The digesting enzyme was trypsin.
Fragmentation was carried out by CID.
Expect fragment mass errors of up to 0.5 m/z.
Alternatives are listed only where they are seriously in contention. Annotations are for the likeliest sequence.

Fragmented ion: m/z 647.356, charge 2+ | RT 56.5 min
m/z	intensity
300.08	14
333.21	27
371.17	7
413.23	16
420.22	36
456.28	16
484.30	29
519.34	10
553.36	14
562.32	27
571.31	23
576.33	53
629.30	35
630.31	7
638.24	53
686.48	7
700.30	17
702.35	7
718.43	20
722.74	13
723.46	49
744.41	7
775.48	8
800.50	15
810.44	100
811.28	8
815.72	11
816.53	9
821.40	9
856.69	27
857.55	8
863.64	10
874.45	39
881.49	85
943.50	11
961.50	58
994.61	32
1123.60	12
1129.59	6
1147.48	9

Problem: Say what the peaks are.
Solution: 333.21 -> y3, 420.22 -> y4, 519.34 -> y5, 576.33 -> y6, 723.46 -> y7, 810.44 -> y8, 881.49 -> y9, 994.61 -> y10, 1123.60 -> y11, 562.32 -> y11++, 300.08 -> b3, 413.23 -> b4, 484.30 -> b5, 571.31 -> b6, 718.43 -> b7, 775.48 -> b8, 874.45 -> b9, 961.50 -> b10, 1147.48 -> b12, 700.30 -> b7-H2O, 943.50 -> b10-H2O, 1129.59 -> b12-H2O, 456.28 -> a5, 553.36 -> b6-H2O or y11-H2O++, 638.24 -> precursor-H2O++, 811.28 -> y8 13C

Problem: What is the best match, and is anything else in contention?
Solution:
* GIEIASFGVSSVK, 99%

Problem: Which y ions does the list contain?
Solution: y3, y4, y5, y6, y7, y8, y9, y10 and y11.

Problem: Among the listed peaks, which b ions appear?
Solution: b3, b4, b5, b6, b7, b8, b9, b10 and b12.

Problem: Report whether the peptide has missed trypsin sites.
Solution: Missed sites: 0.